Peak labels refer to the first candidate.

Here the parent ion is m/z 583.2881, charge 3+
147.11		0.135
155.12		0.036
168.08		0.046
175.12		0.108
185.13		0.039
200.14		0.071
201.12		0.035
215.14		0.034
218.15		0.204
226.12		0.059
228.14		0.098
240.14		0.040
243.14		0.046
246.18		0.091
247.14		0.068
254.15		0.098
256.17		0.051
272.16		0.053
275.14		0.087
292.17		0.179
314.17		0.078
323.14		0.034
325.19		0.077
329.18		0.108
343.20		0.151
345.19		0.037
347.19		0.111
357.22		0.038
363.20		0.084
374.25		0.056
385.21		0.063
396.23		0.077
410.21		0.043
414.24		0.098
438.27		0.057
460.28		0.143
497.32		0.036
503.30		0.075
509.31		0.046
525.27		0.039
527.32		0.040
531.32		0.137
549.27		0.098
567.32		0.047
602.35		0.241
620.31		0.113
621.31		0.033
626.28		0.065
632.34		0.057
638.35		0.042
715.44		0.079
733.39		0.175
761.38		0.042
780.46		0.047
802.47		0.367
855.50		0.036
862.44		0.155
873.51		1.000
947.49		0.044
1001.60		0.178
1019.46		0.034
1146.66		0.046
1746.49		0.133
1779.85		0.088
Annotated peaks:
147.11: y1
168.08: b2-18
246.18: y2
275.14: y4^2
410.21: b4-18
549.27: y4
620.31: y5
626.28: b6-18
733.39: y6
862.44: y7
Possible peptides:
* QGLETDNKELAC[Carbamidomethyl]E[Methyl]VK (40%)
Measured neutral mass: 1746.842 Da

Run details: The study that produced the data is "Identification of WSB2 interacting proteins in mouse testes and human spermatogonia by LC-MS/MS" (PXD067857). Species listed for the study: Homo sapiens and Mus musculus. Digestion was done with trypsin. The measurements were made on Orbitrap Fusion Lumos. The peak lists were processed by MaxQuant, which moves fragments of known charge to their 1+ m/z.